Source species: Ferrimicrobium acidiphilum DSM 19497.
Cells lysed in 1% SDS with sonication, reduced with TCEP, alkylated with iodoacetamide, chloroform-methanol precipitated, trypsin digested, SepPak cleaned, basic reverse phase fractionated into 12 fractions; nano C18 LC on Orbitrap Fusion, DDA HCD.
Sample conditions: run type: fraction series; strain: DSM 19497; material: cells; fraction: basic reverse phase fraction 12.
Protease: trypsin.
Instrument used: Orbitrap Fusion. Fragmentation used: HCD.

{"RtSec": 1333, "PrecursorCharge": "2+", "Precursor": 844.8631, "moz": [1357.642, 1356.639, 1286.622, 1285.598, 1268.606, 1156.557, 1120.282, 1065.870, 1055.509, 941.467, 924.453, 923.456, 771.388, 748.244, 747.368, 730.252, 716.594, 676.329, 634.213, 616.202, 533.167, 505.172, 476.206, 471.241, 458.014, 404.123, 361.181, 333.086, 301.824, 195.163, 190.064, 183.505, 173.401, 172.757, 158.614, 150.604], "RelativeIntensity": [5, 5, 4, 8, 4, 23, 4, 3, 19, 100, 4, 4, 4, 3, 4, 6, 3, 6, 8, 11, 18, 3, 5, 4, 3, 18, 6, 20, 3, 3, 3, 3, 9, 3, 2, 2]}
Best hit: (+57.02)-C(+57.02)DAETNPPASIDEGR, probability 0.75
Precursor neutral mass: 1687.712 Da
Peak identities: 190.06 a1+, 333.09 b2+, 361.18 y3+, 404.12 b3+, 471.24 y9++, 476.21 y4+, 505.17 a4+, 533.17 b4+, 616.20 b5-H2O+, 634.21 b5+, 676.33 y6+, 730.25 b6-H2O+, 747.37 y7+, 923.46 y9-H2O+, 924.45 y9-H2O+ 13C, 941.47 y9+, 1055.51 y10+, 1156.56 y11+, 1285.60 y12+, 1356.64 y13+, 1357.64 y13+ 13C